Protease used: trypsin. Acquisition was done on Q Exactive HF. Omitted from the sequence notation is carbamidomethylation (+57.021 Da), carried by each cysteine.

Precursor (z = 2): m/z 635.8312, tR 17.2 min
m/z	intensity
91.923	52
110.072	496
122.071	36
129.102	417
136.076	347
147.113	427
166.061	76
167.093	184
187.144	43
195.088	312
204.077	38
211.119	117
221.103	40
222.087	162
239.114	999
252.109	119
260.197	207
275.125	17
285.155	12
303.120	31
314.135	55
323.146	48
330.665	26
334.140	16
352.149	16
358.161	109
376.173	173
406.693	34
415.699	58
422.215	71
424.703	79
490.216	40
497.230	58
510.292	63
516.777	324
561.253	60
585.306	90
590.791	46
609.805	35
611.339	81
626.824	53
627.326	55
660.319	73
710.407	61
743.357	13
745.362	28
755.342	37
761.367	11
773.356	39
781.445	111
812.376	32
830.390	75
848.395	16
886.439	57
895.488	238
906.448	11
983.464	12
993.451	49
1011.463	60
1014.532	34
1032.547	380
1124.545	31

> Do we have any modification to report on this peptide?
Modifications to report: none.

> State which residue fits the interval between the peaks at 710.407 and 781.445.
The separation is 71.038, consistent with alanine (A) at residue mass 71.037.

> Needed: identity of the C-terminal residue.
That is lysine (K).

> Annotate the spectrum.
* 147.11 = y1
* 260.20 = y2
* 510.29 = y4
* 611.34 = y5
* 710.41 = y6
* 781.45 = y7
* 895.49 = y8
* 1032.55 = y9
* 516.78 = y9++
* 585.31 = y10++
* 239.11 = b2
* 376.17 = b3
* 490.22 = b4
* 561.25 = b5
* 660.32 = b6
* 330.67 = b6++
* 761.37 = b7
* 848.40 = b8
* 424.70 = b8++
* 1011.46 = b9
* 1124.55 = b10
* 129.10 = y1-H2O
* 1014.53 = y9-H2O
* 221.10 = b2-H2O
* 358.16 = b3-H2O
* 743.36 = b7-H2O
* 830.39 = b8-H2O
* 415.70 = b8-H2O++
* 993.45 = b9-H2O
* 497.23 = b9-H2O++
* 211.12 = a2
* 983.46 = a9
* 626.82 = precursor-H2O++
* 252.11 = int. HN
* 275.13 = int. HH
* 285.16 = int. NAV
* 323.15 = int. HNA
* 334.14 = int. TSY-H2O
* 352.15 = int. TSY
* 422.22 = int. HNAV
* 110.07 = immonium H
* 136.08 = immonium Y
* 627.33 = precursor-H2O++ M+1

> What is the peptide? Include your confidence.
{"THHNAVTSYLK": "near certain, 99%"}

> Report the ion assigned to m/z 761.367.
The ion at m/z 761.367 is b7, corresponding to the first 7 residues (THHNAVT), charge 1+.